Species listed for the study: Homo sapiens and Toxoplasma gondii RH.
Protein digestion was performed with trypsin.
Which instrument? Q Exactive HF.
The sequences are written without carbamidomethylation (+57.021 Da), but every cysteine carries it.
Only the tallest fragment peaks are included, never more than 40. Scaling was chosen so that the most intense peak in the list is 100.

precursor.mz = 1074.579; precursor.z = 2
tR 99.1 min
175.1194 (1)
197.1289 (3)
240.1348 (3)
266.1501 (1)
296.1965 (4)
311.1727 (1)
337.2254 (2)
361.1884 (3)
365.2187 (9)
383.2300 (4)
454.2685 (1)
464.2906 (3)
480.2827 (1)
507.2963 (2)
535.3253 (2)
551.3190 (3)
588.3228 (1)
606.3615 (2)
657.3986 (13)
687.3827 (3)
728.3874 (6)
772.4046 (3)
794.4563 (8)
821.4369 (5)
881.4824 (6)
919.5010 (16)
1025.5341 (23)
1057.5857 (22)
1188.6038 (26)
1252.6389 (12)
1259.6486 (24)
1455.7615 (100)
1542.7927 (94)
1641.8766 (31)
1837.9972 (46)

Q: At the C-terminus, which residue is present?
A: Residue: lysine (K).

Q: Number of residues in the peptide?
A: A total of 23 residues.

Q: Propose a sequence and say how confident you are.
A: AAPAPVVSPVAYGSSHGPSLVGK
Estimated confidence: 0.99
Could also be: n/a

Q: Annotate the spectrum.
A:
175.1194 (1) none
197.1289 (3) internal-PV
240.1348 (3) b3
266.1501 (1) internal-PAP
296.1965 (4) internal-PVV
311.1727 (1) b4
337.2254 (2) none
361.1884 (3) none
365.2187 (9) internal-PAPV
383.2300 (4) internal-PVVS
454.2685 (1) internal-PSLVG
464.2906 (3) internal-PAPVV
480.2827 (1) internal-PVVSP
507.2963 (2) b6
535.3253 (2) none
551.3190 (3) internal-PAPVVS
588.3228 (1) none
606.3615 (2) b7
657.3986 (13) y7
687.3827 (3) none
728.3874 (6) y15++
772.4046 (3) none
794.4563 (8) y8
821.4369 (5) y17++
881.4824 (6) y9
919.5010 (16) y19++
1025.5341 (23) y11
1057.5857 (22) none
1188.6038 (26) y12
1252.6389 (12) none
1259.6486 (24) y13
1455.7615 (100) y15
1542.7927 (94) y16
1641.8766 (31) y17
1837.9972 (46) y19

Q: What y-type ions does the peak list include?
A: y7, y8, y9, y11, y12, y13, y15, y16, y17 and y19.